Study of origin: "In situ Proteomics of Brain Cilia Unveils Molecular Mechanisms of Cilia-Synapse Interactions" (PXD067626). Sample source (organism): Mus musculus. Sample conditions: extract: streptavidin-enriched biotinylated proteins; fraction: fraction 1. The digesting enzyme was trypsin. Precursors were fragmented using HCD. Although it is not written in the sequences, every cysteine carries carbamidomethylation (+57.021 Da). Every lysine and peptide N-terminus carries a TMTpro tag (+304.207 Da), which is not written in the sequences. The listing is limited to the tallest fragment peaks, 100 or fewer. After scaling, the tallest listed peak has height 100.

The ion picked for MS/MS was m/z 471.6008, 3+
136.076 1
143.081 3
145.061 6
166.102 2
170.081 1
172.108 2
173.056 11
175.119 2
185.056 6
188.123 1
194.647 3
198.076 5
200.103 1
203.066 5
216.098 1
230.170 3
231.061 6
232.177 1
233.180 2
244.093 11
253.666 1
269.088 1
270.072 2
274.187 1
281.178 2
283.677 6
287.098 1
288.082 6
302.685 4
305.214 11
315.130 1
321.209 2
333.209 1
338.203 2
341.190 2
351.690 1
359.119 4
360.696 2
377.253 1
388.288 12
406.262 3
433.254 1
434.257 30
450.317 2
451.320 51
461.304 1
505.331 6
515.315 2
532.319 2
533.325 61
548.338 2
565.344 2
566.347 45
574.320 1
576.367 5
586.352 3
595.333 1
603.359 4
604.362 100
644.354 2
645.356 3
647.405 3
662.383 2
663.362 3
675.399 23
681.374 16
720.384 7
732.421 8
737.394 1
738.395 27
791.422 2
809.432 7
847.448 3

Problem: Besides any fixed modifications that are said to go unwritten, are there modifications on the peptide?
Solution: No, none to report.

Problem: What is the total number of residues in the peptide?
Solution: A total of 8 residues.

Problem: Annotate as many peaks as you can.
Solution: 145.061 (int(GD-CO)), 173.056 (int(GD)), 203.066 (int(DD-CO)), 231.061 (int(DD)), 244.093 (int(AGD)), 283.677 (y2^2+), 288.082 (int(GDD)), 305.214 (intact tag), 315.130 (int(GEAG)), 341.190 (y3^2+), 359.119 (int(AGDD)), 360.696 (y4-H2O^2+), 451.320 (y1), 548.338 (y2-H2O), 566.347 (y2), 576.367 (a3), 586.352 (b3-H2O), 604.362 (b3), 647.405 (a4), 663.362 (y3-H2O), 675.399 (b4), 681.374 (y3), 720.384 (y4-H2O), 732.421 (b5), 738.395 (y4), 791.422 (y5-H2O), 809.432 (y5), 847.448 (b6)

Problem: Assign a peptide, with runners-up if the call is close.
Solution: {"IGEAGDDK": "99%"}

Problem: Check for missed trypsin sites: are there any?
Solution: The peptide contains none.

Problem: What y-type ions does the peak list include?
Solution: y1, y2, y3, y4 and y5.

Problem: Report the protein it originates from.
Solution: ubiquitinyl hydrolase 1 (Usp31, E9Q6Y8), residues 892 to 899.

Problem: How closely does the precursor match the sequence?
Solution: Theory gives m/z 471.6007; the error is then +0.1 ppm.